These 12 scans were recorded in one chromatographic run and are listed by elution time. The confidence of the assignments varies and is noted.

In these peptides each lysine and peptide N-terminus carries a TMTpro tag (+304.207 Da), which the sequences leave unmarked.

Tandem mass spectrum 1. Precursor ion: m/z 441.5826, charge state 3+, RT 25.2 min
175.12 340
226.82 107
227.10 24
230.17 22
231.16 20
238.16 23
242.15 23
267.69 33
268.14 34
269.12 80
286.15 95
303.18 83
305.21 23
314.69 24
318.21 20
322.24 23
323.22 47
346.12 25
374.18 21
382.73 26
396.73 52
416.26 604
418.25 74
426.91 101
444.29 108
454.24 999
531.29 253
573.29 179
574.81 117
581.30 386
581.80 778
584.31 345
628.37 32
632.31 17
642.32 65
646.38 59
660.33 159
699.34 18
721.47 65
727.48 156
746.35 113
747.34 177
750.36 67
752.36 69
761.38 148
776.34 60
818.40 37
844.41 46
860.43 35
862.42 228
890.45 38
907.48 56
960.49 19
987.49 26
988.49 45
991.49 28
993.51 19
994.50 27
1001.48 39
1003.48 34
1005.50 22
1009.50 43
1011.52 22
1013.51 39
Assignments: y1 +R (175.12) | y2 +Q (303.18) | y3 +I (416.26) | y4 +D (531.29) | y5 +E (660.33) | y6 +T (761.38) | y7 +T (862.42) | b1(2+) +R (231.16) | b4(2+) +TTE (396.73) | b5 +D (907.48) | b5(2+) (454.24) | b7(2+) +IQ (574.81) | y2-NH3 (286.15) | y5-H2O (642.32) | y7-H2O (844.41) | b3-NH3 (646.38) | b5-NH3 (890.45) | int. IQ (242.15) | int. TED (346.12) | cleaved tag (305.21)
Top hit: RTTEDIQR
Confidence: 99%
Alternative assignments: nothing close
PTMs: only the fixed ones; Monoisotopic mass: 1321.7275 Da; Error: -1.1 ppm; Bonds covered: 7 of 7; Precursor neutral mass: 1321.726 Da

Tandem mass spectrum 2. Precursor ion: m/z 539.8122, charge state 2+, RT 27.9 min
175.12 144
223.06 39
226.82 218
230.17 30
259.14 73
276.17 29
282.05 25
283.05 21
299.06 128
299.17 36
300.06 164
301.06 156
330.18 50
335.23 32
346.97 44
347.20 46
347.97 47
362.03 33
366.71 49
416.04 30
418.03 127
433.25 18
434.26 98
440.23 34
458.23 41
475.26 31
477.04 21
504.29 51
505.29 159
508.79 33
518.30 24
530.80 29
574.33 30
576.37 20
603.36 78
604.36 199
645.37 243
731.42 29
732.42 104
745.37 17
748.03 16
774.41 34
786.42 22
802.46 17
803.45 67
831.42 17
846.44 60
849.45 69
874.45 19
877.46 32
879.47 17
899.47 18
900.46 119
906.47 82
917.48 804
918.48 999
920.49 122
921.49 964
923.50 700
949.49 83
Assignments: y1 +R (175.12) | y2 +T (276.17) | y3 +A (347.20) | y4 +Q (475.26) | y5 +V (574.33) | y6 +A (645.37) | b1 +E (434.26) | b2 +A (505.29) | b3 +V (604.36) | b4 +Q (732.42) | b5 +A (803.45) | y2-NH3 (259.14) | y3-NH3 (330.18) | y4-NH3 (458.23) | a3 (576.37) | precursor-H2O(2+) (530.80)
Top hit: EAVQATR
Confidence: 99%
Alternative assignments: nothing close
PTMs: only the fixed ones; Monoisotopic mass: 1077.6103 Da; Error: -0.4 ppm; Bonds covered: 6 of 6; Precursor neutral mass: 1077.610 Da

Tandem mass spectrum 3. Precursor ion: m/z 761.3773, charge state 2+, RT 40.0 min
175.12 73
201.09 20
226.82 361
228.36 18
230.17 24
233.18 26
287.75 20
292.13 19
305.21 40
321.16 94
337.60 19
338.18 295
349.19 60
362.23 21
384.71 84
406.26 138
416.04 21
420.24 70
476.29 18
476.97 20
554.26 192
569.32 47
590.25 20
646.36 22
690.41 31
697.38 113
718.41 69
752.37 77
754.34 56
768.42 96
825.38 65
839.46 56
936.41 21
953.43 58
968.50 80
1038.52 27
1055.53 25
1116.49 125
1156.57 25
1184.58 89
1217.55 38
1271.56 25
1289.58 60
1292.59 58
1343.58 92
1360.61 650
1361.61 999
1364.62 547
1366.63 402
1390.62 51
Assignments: y1 +R (175.12) | y2 +Y (338.18) | y4 +SE (554.26) | y6 +AE (754.34) | y7 +A (825.38) | y8 +Q (953.43) | y9 +Y (1116.49) | b1 +T (406.26) | b2 +Y (569.32) | b3 +Q (697.38) | b4 +A (768.42) | b5 +A (839.46) | b6 +E (968.50) | b7 +S (1055.53) | b8 +E (1184.58) | y2-NH3 (321.16) | y8-NH3 (936.41) | precursor-H2O(2+) (752.37) | cleaved tag (305.21)
Top hit: TYQAAESEYR
Confidence: 99%
Alternative assignments: nothing close
PTMs: only the fixed ones; Monoisotopic mass: 1520.7432 Da; Error: -2.1 ppm; Bonds covered: 9 of 9; Precursor neutral mass: 1520.740 Da

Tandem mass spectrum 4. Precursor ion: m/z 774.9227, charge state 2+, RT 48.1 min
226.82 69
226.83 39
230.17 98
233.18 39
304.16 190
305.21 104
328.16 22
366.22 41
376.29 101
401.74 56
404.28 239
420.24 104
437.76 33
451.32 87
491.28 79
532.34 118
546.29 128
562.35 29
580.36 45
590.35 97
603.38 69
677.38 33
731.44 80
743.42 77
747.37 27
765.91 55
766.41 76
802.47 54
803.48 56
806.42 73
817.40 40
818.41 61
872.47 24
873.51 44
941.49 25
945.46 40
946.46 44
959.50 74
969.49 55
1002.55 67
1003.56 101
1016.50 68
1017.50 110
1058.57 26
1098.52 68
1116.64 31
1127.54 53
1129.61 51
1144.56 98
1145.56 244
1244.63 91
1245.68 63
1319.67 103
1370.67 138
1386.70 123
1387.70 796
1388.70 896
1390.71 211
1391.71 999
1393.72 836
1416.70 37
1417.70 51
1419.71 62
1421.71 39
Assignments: y1 +K (451.32) | y2 +E (580.36) | y3 +Y (743.42) | y4 +E (872.47) | y5 +S (959.50) | y6 +V (1058.57) | y7 +A (1129.61) | b1 +D (420.24) | b2 +A (491.28) | b3 +V (590.35) | b4 +S (677.38) | b5 +E (806.42) | b6 +Y (969.49) | b7 +E (1098.52) | y5-H2O (941.49) | a3 (562.35) | precursor-H2O(2+) (765.91) | precursor-NH3(2+) (766.41) | cleaved tag (305.21)
Top hit: DAVSEYEK
Confidence: 90%
Alternative assignments: nothing close
PTMs: only the fixed ones; Monoisotopic mass: 1547.8328 Da; Error: -1.3 ppm; Bonds covered: 7 of 7; Precursor neutral mass: 1547.831 Da
Likely interfering peptide: VQAQAAELEER, 2+, precursor 774.42. Ions: y2 (304.16) | b2 (532.34) | y4 (546.29) | b3 (603.38) | b4 (731.44) | b5 (802.47) | y7 (817.40) | b6 (873.51) | y8 (945.46) | b7 (1002.55) | y9 (1016.50) | y10 (1144.56)

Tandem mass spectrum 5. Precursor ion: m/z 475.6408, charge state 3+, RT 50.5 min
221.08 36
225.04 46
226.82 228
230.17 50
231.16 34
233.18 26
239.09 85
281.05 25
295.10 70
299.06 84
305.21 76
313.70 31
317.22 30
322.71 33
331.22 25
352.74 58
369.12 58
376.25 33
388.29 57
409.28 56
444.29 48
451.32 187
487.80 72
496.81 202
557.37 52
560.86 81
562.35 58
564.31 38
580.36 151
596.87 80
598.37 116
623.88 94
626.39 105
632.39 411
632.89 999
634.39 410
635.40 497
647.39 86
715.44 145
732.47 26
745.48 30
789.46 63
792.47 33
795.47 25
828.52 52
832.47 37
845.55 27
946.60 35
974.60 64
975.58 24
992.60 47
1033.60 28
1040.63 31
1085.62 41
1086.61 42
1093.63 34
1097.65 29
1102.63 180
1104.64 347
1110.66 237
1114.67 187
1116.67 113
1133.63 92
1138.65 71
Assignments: y1 +K (451.32) | y2 +E (580.36) | b1(2+) +R (231.16) | b3(2+) +LS (331.22) | b4 +A (732.47) | b5 +L (845.55) | b6 +E (974.60) | b6(2+) (487.80) | y2-H2O (562.35) | b2-NH3 (557.37) | b3-NH3(2+) (322.71) | b4-NH3 (715.44) | b5-NH3 (828.52) | a6 (946.60) | cleaved tag (305.21)
Top hit: RLSALEK
Confidence: 60%
Alternative assignments: RISALEK (prob. 30%)
Precursor neutral mass: 1423.901 Da

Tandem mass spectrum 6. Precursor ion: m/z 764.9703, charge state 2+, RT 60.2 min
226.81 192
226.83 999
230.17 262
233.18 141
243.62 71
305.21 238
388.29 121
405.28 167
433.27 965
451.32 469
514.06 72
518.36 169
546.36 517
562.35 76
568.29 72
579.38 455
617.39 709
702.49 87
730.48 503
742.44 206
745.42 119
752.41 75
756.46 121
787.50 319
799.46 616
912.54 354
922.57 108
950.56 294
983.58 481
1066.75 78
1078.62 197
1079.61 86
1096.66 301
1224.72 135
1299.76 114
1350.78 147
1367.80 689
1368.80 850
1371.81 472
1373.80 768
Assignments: y1 +K (451.32) | y2 +Q (579.38) | y3 +Y (742.44) | y4 +G (799.46) | y5 +L (912.54) | y6 +A (983.58) | y7 +I (1096.66) | b1 +Q (433.27) | b2 +I (546.36) | b3 +A (617.39) | b4 +L (730.48) | b5 +G (787.50) | b6 +Y (950.56) | b7 +Q (1078.62) | y2-NH3 (562.35) | a1 (405.28) | a2 (518.36) | a6 (922.57) | precursor-NH3(2+) (756.46) | cleaved tag (305.21)
Top hit: QIALGYQK
Confidence: 99%
Alternative assignments: nothing close
PTMs: only the fixed ones; Monoisotopic mass: 1527.9270 Da; Error: -0.6 ppm; Bonds covered: 7 of 7; Precursor neutral mass: 1527.926 Da

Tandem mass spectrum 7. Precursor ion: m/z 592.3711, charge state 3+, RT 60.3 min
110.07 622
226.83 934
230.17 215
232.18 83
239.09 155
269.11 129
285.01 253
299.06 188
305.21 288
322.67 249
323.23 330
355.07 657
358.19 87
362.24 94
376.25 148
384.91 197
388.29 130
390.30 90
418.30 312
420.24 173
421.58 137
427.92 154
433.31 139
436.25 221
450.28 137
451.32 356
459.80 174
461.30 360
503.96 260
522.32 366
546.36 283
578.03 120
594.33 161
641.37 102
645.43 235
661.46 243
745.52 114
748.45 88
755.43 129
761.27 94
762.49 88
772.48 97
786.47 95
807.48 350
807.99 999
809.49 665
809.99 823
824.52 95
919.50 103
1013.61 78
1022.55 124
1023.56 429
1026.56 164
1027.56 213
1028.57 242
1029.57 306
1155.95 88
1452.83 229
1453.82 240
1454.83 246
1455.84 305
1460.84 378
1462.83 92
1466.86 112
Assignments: y1 +K (451.32) | y3 +PL (661.46) | y5(2+) +RT (459.80) | b1 +I (418.30) | b2 +Q (546.36) | b3 +V (645.43) | b6 +PDR (1013.61) | y1-H2O (433.31) | a1 (390.30) | cleaved tag (305.21)
Top hit: IQVPDRTPLK
Confidence: 90%
Alternative assignments: nothing close
PTMs: only the fixed ones; Monoisotopic mass: 1774.0962 Da; Error: -2.7 ppm; Bonds covered: 7 of 9; Precursor neutral mass: 1774.091 Da

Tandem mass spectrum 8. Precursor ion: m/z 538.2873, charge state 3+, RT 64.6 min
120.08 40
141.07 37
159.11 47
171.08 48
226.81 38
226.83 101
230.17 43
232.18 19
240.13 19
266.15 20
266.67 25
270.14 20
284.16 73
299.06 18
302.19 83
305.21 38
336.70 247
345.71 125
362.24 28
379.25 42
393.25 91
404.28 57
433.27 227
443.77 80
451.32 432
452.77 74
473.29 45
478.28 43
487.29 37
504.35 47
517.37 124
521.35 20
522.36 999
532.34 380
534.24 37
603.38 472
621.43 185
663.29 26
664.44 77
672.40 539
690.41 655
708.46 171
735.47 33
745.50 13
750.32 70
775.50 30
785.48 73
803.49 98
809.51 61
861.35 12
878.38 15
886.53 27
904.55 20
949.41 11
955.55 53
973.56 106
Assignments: y4 (534.24) | y5 +E (663.29) | y6 +S (750.32) | y7 +Q (878.38) | y8 +A (949.41) | b1 +V (404.28) | b2 +L (517.37) | b3 +F (664.44) | b4 +A (735.47) | y7-NH3 (861.35) | immonium F (120.08) | cleaved tag (305.21)
Top hit: VLFAQSEMNNR
Confidence: 90%
Alternative assignments: nothing close
PTMs: only the fixed ones; Monoisotopic mass: 1611.8364 Da; Error: +2.3 ppm; Bonds covered: 7 of 10; Precursor neutral mass: 1611.840 Da
Likely interfering peptide: GAVASLTSVAK, 3+, precursor 538.00. Ions: b2 (433.27) | y1 (451.32) | y2 (522.36) | b3 (532.34) | b4 (603.38) | y3 (621.43) | b5 (690.41) | y4 (708.46) | b6 (803.49) | y5 (809.51) | b7 (904.55)

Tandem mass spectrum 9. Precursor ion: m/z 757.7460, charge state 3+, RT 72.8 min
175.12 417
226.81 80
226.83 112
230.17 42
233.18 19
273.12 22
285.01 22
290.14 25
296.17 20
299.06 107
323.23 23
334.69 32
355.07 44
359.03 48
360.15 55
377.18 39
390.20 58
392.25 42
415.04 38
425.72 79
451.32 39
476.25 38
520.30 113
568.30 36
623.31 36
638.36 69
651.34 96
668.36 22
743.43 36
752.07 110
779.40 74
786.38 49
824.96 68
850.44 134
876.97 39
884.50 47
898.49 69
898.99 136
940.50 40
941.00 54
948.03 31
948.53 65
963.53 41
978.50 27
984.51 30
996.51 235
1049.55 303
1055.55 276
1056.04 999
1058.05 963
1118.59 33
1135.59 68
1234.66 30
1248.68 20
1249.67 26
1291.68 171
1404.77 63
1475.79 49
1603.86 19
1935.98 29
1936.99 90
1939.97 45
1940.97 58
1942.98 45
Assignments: y1 +R (175.12) | y2 +D (290.14) | y3 +S (377.18) | y4 +V (476.25) | y5 +F (623.31) | y6 +Y (786.38) | y8 +PI (996.51) | y16(2+) (940.50) | b1 +S (392.25) | b2 +Q (520.30) | b3 +M (651.34) | b4 +Q (779.40) | b5 +A (850.44) | b6 +I (963.53) | b9(2+) +GVR (638.36) | b11(2+) +PI (743.43) | b12(2+) +Y (824.96) | b13(2+) +F (898.49) | b14(2+) +V (948.03) | y2-NH3 (273.12) | y3-NH3 (360.15) | y8-H2O (978.50) | y9-NH3 (1135.59) | y9-NH3(2+) (568.30) | y10-NH3 (1234.66) | y11-NH3 (1291.68) | y12-NH3 (1404.77) | y13-NH3 (1475.79) | y14-NH3 (1603.86) | precursor-NH3(3+) (752.07) | b13(2+) iso1 (898.99) | y16(2+) iso1 (941.00) | b14(2+) iso1 (948.53)
Top hit: SQMQAIGVRPIYFVSDR
Confidence: 99%
Alternative assignments: nothing close
PTMs: only the fixed ones; Monoisotopic mass: 2270.2166 Da; Error: -0.2 ppm; Bonds covered: 13 of 16; Precursor neutral mass: 2270.216 Da

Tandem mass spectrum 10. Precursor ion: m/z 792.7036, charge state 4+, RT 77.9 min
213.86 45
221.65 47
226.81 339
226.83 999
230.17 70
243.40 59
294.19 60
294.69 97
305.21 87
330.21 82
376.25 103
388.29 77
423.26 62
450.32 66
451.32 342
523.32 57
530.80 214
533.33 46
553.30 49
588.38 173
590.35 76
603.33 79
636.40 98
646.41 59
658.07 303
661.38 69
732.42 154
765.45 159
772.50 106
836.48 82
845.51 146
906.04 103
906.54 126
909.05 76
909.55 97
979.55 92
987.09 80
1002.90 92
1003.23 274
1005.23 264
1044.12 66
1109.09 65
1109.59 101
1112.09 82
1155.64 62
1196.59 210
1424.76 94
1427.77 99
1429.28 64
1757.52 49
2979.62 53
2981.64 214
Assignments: y1 +K (451.32) | y9(3+) (658.07) | y10(2+) +D (1044.12) | b1 +A (376.25) | b2 +F (523.32) | b3 +L (636.40) | b4 +E (765.45) | b5 +A (836.48) | b8 +MND (1196.59) | cleaved tag (305.21)
Top hit: AFLEAMNDPAKVEEMKK
Confidence: 99%
Alternative assignments: nothing close
PTMs: only the fixed ones; Monoisotopic mass: 3166.7877 Da; Error: -0.7 ppm; Bonds covered: 8 of 16; Precursor neutral mass: 3166.785 Da
Likely interfering peptide: ADVAAINTYGYYLAHK, 3+, precursor 793.44. Ions: y2 (588.38) | b3 (590.35) | b4 (661.38) | b5 (732.42) | y4 (772.50) | b6 (845.51) | y7 (1155.64)

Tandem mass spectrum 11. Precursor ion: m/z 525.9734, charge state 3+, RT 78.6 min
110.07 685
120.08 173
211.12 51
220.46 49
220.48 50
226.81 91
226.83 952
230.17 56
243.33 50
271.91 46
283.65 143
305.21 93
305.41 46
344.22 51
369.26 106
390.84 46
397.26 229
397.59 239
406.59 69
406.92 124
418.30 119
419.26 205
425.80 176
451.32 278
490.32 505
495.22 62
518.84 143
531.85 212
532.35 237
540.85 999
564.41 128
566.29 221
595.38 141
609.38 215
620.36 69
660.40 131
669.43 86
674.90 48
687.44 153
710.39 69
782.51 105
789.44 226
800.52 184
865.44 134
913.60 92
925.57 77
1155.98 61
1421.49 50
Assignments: y1 +K (451.32) | y2 +L (564.41) | b1 +N (419.26) | b2 +M(ox) (566.29) | b5 +LAD (865.44) | immonium F (120.08) | cleaved tag (305.21)
Top hit: NM(ox)LADFLK
Confidence: 90%
Alternative assignments: nothing close
PTMs: oxidation on M2; Monoisotopic mass: 1574.8987 Da; Error: -0.2 ppm; Bonds covered: 5 of 7; Precursor neutral mass: 1574.898 Da

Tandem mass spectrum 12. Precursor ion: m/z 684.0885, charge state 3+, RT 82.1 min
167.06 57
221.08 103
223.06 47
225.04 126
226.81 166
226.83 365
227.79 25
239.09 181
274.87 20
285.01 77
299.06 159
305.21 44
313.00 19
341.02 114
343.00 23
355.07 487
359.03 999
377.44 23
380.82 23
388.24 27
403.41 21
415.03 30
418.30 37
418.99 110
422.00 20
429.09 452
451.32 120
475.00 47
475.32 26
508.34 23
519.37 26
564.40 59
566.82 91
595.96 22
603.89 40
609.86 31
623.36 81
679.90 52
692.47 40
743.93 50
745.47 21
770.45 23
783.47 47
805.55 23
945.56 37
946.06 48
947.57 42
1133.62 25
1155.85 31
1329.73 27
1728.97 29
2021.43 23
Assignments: y1 +K (451.32) | y2 +I (564.40) | y3 +Q (692.47) | y4 +L (805.55) | b7(2+) (566.82) | b8(2+) +L (623.36) | b9(2+) +L (679.90) | b10(2+) +Q (743.93) | cleaved tag (305.21)
Top hit: RVNEISELLQIK
Confidence: 90%
Alternative assignments: nothing close
PTMs: only the fixed ones; Monoisotopic mass: 2049.2443 Da; Error: -0.3 ppm; Bonds covered: 5 of 11; Precursor neutral mass: 2049.244 Da

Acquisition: The sample analysed here came from Bdellovibrio bacteriovorus HD100. Experimental condition: strain: HD100 and K-12 MG1655; material: cell pellet; genotype: wild type; medium: Ca/HEPES buffer. Digestion enzyme: trypsin. Data were collected on Orbitrap Fusion Lumos.